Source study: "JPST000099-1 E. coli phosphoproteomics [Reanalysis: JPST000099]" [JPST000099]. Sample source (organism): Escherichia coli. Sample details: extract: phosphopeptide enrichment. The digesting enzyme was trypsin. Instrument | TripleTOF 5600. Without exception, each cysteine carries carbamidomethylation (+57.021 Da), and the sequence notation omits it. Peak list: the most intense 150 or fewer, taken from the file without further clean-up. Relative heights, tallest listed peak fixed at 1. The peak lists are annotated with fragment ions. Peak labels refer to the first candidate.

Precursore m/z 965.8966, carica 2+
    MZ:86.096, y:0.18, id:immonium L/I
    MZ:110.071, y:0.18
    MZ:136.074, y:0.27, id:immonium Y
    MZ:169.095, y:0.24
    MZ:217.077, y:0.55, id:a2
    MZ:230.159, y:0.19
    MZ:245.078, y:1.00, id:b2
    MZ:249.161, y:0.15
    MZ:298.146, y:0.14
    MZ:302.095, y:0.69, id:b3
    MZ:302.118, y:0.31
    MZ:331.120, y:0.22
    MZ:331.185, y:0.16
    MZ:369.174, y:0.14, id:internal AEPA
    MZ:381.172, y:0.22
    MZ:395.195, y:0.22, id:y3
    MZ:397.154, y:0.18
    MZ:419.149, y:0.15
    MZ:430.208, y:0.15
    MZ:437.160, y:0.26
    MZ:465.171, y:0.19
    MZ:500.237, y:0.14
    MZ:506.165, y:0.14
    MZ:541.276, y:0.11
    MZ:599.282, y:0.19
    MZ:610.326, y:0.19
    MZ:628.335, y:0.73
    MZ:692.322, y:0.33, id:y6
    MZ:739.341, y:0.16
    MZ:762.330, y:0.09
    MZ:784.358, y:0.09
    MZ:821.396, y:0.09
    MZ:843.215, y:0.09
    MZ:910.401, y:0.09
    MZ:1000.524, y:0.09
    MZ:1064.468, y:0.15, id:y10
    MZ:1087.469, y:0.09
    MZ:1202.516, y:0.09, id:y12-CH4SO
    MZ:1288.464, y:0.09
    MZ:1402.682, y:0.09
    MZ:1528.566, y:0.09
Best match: DEGYISDSGDAEPAETM(ox)K, probability 0.90
Modifications: oxidation on M17
Molecular formula: C78H119N19O36S
Calculated monoisotopic mass: 1929.7786 Da
Precursor error: +0.0 ppm
Bonds covered: 5 of 17
Measured neutral mass: 1929.779 Da